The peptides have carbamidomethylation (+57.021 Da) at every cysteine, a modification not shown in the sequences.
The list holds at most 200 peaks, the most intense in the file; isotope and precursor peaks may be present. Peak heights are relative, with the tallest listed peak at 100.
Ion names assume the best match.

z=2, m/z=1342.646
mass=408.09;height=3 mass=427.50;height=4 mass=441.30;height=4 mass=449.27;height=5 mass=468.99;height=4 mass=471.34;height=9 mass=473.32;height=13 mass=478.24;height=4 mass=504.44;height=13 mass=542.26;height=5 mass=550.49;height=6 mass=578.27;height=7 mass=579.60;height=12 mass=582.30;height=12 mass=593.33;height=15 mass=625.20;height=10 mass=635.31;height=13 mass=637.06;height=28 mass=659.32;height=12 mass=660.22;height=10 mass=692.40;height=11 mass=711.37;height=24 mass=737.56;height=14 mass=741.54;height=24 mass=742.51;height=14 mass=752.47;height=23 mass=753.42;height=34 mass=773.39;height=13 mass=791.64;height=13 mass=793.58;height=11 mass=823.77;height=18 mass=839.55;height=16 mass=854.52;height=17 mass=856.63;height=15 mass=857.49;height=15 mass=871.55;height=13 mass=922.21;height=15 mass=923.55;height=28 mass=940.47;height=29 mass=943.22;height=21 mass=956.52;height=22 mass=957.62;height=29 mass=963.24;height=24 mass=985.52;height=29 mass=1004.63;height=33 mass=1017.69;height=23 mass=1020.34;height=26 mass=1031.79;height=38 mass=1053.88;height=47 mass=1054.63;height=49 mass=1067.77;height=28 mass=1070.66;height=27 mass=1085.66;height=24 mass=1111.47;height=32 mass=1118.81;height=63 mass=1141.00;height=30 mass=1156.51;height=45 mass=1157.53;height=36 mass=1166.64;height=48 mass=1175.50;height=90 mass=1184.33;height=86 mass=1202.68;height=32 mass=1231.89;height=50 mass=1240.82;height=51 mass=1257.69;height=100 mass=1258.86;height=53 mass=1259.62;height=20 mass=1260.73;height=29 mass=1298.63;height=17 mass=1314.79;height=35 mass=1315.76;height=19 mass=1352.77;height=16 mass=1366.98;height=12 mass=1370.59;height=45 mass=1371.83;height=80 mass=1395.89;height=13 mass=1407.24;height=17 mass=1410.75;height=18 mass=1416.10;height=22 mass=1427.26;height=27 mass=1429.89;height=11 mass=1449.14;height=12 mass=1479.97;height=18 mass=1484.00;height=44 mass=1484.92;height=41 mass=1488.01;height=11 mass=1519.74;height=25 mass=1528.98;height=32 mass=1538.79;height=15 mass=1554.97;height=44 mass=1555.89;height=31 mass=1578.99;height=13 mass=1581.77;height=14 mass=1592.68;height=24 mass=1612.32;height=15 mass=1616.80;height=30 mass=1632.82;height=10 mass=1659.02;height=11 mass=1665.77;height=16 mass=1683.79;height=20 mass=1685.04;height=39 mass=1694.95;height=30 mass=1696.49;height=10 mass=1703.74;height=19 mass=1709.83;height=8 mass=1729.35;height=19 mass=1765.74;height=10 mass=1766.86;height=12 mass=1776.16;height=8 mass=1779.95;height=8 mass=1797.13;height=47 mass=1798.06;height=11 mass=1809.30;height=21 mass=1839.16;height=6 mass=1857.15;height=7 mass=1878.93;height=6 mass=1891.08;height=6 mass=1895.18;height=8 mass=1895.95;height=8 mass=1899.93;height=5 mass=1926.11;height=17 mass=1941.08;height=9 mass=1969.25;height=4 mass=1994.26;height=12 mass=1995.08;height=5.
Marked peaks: 449.27 -> y4, 578.27 -> y5, 871.55 -> b8-17, 956.52 -> y8, 963.24 -> y17^2+, 1085.66 -> y9, 1118.81 -> b20^2+, 1156.51 -> y10, 1157.53 -> y10 iso1, 1184.33 -> b21^2+, 1257.69 -> y11, 1258.86 -> y11 iso1, 1314.79 -> b12, 1315.76 -> b12 iso1, 1352.77 -> y12-18, 1370.59 -> y12, 1484.00 -> y13, 1484.92 -> y13 iso1, 1528.98 -> b14, 1554.97 -> y14, 1555.89 -> y14 iso1, 1683.79 -> y15, 1797.13 -> y16, 1798.06 -> y16 iso1, 1839.16 -> b17-18, 1857.15 -> b17
Likeliest peptide: VEISDESQIEALLTAEKYSEMIGE
How sure: possible, 50%
Other candidates: VEISDESQLEALLTAEKYSEMIGE (possible, 50%)
I/L variants: identical fragment masses.
Measured neutral mass: 2683.277 Da

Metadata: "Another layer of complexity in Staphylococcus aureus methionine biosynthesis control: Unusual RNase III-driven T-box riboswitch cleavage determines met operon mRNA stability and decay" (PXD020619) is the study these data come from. The sample analysed here came from Staphylococcus aureus subsp. aureus str. Newman. The sample: strain: Newman; material: cells; medium: chemically defined medium without methionine; treatment: methionine addition after methionine deprivation; dose: 10 mM methionine. Cleaved with trypsin. Expect fragment mass errors of up to 0.5 m/z.